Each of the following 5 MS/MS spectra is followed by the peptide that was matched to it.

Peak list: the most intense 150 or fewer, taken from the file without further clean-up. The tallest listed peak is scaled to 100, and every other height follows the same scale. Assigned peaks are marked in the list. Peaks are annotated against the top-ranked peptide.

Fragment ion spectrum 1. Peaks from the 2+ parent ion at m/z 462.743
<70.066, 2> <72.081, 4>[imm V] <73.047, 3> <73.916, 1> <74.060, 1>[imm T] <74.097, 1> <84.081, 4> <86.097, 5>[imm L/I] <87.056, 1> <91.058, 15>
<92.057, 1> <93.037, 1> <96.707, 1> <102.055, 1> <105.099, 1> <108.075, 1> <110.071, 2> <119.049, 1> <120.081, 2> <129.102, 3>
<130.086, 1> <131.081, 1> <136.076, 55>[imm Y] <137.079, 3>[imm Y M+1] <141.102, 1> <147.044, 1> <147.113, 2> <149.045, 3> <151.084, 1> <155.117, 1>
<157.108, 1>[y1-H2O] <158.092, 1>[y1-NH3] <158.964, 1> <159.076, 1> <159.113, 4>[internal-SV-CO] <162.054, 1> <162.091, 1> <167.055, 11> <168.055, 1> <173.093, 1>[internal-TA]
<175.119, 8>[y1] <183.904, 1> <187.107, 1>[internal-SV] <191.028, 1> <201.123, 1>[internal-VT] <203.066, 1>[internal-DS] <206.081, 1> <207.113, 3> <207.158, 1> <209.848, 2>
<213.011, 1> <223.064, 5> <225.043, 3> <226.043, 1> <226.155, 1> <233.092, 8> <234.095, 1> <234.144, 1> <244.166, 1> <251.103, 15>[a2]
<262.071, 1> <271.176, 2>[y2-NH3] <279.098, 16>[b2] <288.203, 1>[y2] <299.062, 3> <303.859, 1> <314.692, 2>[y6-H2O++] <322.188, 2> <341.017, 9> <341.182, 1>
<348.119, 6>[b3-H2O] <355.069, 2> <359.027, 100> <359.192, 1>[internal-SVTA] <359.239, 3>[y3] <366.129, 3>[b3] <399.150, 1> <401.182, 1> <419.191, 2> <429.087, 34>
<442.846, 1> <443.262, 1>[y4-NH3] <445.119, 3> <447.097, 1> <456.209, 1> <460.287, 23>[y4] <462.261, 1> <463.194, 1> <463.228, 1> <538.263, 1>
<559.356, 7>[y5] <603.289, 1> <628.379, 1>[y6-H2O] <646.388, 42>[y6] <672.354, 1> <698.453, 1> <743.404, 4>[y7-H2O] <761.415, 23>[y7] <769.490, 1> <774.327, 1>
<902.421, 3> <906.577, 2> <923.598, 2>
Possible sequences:
- YDSVTALR (0.99)
Mods: none
Protein's organism: Nitrososphaera viennensis
Measured neutral mass: 923.471 Da
Order taken from the database: none

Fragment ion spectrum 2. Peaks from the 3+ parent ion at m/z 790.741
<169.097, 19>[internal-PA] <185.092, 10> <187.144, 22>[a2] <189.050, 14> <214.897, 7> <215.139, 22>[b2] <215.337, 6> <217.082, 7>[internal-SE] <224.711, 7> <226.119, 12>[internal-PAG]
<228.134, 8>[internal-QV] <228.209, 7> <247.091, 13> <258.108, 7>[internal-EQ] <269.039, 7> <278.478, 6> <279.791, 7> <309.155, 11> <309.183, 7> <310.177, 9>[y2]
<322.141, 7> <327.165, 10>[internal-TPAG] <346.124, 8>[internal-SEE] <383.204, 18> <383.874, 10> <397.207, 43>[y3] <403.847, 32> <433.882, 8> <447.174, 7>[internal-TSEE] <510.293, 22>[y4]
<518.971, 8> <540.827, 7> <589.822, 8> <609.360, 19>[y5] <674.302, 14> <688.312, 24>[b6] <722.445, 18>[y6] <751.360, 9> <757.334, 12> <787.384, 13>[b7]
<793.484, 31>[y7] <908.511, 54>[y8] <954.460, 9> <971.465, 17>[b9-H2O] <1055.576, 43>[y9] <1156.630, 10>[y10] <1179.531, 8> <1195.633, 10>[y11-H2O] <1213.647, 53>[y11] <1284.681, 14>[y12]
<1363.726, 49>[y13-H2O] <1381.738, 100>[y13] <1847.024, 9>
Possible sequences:
- ITSEEQVTTPAGTFDALVLSYK (0.99)
Mods: none
Protein's organism: Nitrososphaera viennensis
Measured neutral mass: 2369.201 Da
Order taken from the database: I1-T2, S3-Q6, Y21-K22

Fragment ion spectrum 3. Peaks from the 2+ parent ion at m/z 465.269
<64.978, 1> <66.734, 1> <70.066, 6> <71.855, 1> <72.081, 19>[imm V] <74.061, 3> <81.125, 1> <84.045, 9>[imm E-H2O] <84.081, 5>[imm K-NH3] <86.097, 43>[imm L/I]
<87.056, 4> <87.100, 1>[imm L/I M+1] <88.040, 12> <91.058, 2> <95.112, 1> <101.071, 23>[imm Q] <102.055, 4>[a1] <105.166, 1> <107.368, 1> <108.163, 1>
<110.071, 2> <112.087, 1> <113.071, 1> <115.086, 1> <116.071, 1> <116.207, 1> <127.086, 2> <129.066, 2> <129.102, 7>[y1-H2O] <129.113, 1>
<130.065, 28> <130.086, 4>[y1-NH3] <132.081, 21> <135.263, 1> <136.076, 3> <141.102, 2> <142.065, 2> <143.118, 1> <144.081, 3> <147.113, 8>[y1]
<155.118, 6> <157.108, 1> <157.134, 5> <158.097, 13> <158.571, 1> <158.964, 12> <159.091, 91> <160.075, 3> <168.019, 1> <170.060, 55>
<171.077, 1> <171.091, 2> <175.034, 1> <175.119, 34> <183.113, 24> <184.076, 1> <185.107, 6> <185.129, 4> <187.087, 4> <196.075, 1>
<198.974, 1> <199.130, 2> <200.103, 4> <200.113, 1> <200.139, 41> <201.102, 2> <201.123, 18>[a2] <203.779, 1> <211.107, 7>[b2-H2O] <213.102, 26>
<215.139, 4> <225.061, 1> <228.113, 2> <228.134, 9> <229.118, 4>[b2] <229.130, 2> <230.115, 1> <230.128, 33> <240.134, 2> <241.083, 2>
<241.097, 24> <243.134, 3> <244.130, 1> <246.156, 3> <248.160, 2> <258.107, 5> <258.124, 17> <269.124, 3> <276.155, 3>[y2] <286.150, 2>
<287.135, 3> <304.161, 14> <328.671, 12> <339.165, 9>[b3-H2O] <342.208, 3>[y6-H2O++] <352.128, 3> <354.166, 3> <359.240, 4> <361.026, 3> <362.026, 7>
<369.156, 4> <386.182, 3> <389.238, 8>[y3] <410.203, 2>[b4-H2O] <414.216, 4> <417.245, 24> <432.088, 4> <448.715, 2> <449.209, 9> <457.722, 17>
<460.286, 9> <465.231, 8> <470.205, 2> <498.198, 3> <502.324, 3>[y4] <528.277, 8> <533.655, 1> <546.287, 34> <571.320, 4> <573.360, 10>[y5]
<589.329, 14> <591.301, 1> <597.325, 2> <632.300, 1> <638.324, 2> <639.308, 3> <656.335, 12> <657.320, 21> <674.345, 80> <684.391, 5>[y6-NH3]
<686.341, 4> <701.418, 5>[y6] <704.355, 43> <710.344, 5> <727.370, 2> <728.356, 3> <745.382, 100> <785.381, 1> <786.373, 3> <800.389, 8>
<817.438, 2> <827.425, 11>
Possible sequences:
- EVQAILEK (0.90)
Mods: none
Protein's organism: Nitrososphaera viennensis
Measured neutral mass: 928.523 Da
Order taken from the database: E1-V2

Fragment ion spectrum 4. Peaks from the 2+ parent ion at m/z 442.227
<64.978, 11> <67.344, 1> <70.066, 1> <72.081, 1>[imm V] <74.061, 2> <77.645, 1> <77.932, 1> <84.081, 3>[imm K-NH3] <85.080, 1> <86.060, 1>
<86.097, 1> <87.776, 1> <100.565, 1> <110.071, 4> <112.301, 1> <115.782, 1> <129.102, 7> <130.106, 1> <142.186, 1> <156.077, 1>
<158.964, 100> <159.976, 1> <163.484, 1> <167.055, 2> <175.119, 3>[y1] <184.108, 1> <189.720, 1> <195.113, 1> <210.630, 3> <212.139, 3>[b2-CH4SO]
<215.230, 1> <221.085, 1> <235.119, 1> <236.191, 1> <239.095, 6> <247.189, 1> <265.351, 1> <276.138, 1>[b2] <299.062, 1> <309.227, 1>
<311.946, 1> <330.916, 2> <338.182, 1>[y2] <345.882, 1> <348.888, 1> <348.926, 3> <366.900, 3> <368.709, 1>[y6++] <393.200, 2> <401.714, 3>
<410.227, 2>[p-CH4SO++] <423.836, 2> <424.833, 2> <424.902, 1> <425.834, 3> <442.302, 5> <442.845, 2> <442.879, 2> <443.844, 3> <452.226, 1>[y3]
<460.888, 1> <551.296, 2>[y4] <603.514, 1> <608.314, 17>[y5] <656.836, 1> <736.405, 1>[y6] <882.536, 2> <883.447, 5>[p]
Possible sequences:
- M[+15.9949]KGVNYR (0.90)
Mods: oxidation on M1
Protein's organism: Nitrososphaera viennensis
Measured neutral mass: 882.439 Da
Order taken from the database: none

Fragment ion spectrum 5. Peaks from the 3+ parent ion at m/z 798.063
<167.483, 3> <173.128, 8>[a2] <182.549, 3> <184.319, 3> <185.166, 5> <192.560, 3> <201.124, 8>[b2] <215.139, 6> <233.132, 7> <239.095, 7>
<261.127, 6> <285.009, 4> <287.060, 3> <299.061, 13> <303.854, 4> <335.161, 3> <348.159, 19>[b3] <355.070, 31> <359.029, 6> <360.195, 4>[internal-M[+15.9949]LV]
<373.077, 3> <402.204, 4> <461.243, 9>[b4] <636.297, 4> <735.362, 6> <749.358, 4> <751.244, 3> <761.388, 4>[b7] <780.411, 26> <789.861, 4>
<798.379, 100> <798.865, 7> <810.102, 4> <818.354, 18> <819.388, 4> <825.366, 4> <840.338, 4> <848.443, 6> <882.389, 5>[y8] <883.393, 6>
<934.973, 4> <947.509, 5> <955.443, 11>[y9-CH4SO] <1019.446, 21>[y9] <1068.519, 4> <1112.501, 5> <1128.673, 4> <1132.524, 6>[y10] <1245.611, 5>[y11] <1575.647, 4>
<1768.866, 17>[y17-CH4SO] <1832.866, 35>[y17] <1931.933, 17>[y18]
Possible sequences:
- SLM[+15.9949]LVSNDGTILIHSSDELM[+15.9949]GK (0.90)
Mods: oxidation on M3 and oxidation on M20
Protein's organism: Nitrososphaera viennensis
Measured neutral mass: 2391.167 Da
Order taken from the database: S1-L2, S6-N7, D8-I11, S15-K22

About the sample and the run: Sampled organism(s): Nitrososphaera viennensis EN76. Membrane fractions were isolated by ultracentrifugation, solubilised with DDM and separated by 3-12% BN-PAGE or 15% SDS-Tricine-PAGE. Gel bands were reduced, alkylated and digested with trypsin, chymotrypsin or GluC, then desalted on C18 StageTips. Analysis by nanoLC-MS/MS on a Q Exactive HF-X with HCD. The protease here was trypsin. Note that fragments of known charge are reported as if singly charged.